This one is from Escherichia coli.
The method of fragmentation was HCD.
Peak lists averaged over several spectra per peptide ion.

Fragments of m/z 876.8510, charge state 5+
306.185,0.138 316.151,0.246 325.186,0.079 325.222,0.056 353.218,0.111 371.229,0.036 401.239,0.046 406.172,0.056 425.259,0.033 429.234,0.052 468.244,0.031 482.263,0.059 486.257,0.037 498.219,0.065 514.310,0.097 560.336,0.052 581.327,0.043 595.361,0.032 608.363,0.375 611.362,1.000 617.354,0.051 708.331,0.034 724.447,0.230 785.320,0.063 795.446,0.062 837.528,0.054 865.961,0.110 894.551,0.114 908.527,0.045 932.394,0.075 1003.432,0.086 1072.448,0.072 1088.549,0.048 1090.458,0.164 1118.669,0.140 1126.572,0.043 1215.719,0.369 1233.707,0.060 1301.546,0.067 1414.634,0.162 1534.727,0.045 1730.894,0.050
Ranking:
#1 AVTVDIYNQLTEETTLHWHGLEVPGEVDGGPQGIIPPGGKR (prob. 90%)
PTMs: none
Theoretical neutral mass: 4379.2186 Da
Explained intensity: 55%
Bonds covered: 11 of 40
Protein match: Multicopper oxidase CueO (cueO, P36649)
Protein positions: 85-125
Organism: Escherichia coli
Order not shown by the fragments: A1-V4, I6-L10, T11-V23, P24-D28, P31-Q32, P37-R41
Interpreted peaks: {"y6^2+": 306.19, "internal TVD": 316.15, "b4-H2O": 353.22, "b4": 371.23, "internal YNQ": 406.17, "internal TVDI": 429.23, "b5-H2O": 468.24, "b5": 486.26, "internal PGEVD": 498.22, "y5": 514.31, "y11^2+": 560.34, "b6-H2O": 581.33, "y6": 611.36, "y13^2+": 617.35, "y7": 724.45, "y8": 837.53, "y18^2+": 865.96, "y9": 894.55, "y31^3+": 1088.55, "y13": 1233.71}